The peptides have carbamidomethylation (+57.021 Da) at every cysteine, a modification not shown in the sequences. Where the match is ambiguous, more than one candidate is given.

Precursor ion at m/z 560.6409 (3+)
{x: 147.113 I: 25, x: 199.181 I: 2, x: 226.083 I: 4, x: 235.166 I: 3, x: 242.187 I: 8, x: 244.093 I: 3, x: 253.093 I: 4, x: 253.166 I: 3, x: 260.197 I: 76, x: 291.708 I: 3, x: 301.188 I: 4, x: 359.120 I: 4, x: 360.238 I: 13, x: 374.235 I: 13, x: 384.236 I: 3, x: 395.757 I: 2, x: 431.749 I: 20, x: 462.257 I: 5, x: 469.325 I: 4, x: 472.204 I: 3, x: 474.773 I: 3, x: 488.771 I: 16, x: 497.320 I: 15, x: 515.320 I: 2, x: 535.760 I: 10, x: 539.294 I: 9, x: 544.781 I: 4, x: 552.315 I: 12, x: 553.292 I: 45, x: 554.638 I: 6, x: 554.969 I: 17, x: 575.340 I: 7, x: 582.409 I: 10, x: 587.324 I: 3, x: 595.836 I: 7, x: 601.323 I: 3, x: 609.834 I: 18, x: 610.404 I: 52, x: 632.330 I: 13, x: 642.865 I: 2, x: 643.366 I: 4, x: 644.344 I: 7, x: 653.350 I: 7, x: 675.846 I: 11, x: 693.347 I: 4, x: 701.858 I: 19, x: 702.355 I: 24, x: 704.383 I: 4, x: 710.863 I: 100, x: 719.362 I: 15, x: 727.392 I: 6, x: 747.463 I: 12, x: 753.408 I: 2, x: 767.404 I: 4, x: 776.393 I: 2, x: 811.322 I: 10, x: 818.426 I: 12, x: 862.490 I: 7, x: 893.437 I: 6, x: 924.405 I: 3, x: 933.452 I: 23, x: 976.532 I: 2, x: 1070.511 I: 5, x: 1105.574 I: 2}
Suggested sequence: LRNLLHDNELSDLK 0.99
Modifications: none; Elemental formula: C72H122N22O24; Error: +0.4 ppm; Intensity explained: 81%; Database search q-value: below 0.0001; Protein match: BRCA1-associated RING domain protein 1 (BARD1, Q99728); Location: 111-124; Stretches of unproven order: L1-N3
Labelled peaks:
m/z 147.113: y1
m/z 260.197: y2
m/z 462.257: y4
m/z 575.340: y5
m/z 704.383: y6
m/z 818.426: y7
m/z 933.452: y8
m/z 1070.511: y9
m/z 535.760: y9^2
m/z 384.236: b3
m/z 497.320: b4
m/z 610.404: b5
m/z 747.463: b6
m/z 374.235: b6^2
m/z 862.490: b7
m/z 431.749: b7^2
m/z 976.532: b8
m/z 488.771: b8^2
m/z 1105.574: b9
m/z 553.292: b9^2
m/z 609.834: b10^2
m/z 653.350: b11^2
m/z 710.863: b12^2
m/z 767.404: b13^2
m/z 242.187: y2-H2O
m/z 253.166: b2-NH3
m/z 544.781: b9-NH3^2
m/z 601.323: b10-NH3^2
m/z 644.344: b11-H2O^2
m/z 701.858: b12-H2O^2
m/z 702.355: b12-NH3^2
m/z 469.325: a4
m/z 582.409: a5
m/z 554.638: p-H2O^3
m/z 554.969: p-NH3^3
m/z 226.083: internal-NE-H2O
m/z 244.093: internal-NE
m/z 253.093: internal-HD
m/z 359.120: internal-DNE
m/z 472.204: internal-DNEL

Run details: The study's record names Homo sapiens and Mus musculus. Experimental condition: genotype: JMJD5 wild type. Digestion of the proteins employed trypsin. MS/MS on Orbitrap Fusion Lumos, fragmentation by HCD.